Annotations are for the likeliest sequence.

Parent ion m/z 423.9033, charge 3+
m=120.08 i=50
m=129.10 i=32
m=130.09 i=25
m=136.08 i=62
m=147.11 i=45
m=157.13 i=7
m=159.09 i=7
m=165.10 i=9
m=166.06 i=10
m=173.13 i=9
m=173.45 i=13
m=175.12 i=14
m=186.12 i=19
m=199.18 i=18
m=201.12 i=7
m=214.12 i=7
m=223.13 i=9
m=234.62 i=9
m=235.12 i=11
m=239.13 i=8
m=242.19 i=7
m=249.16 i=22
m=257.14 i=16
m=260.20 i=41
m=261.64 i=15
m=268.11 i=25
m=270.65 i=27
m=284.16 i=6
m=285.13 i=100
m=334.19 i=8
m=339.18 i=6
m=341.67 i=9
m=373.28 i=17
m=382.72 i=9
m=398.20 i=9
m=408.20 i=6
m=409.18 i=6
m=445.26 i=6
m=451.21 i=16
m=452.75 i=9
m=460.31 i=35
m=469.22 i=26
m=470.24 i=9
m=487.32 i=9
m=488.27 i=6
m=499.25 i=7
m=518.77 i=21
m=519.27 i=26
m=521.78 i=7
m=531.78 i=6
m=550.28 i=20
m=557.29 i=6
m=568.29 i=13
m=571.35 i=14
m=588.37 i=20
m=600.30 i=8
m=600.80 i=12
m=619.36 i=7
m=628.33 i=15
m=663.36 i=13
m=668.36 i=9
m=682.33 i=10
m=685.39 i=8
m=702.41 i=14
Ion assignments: 147.11 [y_1]; 260.20 [y_2]; 373.28 [y_3]; 460.31 [y_4]; 588.37 [y_5]; 702.41 [y_6]; 285.13 [b_2]; 469.22 [b_4]; 568.29 [b_5]; 682.33 [b_6]; 341.67 [b_6++]; 129.10 [y_1-H2O]; 130.09 [y_1-NH3]; 242.19 [y_2-H2O]; 571.35 [y_5-NH3]; 685.39 [y_6-NH3]; 451.21 [b_4-H2O]; 550.28 [b_5-H2O]; 257.14 [a_2]; 173.13 [int SI-CO]; 186.12 [int VN-CO]; 201.12 [int SI]; 214.12 [int VN]; 235.12 [int HP]; 284.16 [int PSV]; 398.20 [int PSVN]; 120.08 [imm(F)]
Sequence: FHPSVNQSILK (prob. 0.99)
Molecular formula: C58H92N16O16 | Calculated mass: 1268.6877 Da | Error: +0.3 ppm | Explained intensity: 56% | Backbone bonds with an ion: 8 of 10 | Order not fixed by the main ion series: F1-H2, P3-S4

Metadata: Recorded for this sample: material: cell lysate; treatment: vehicle (DMSO); time: 4 h. The peptides result from digestion with trypsin. The mass spectrometer used for acquisition was Orbitrap Fusion.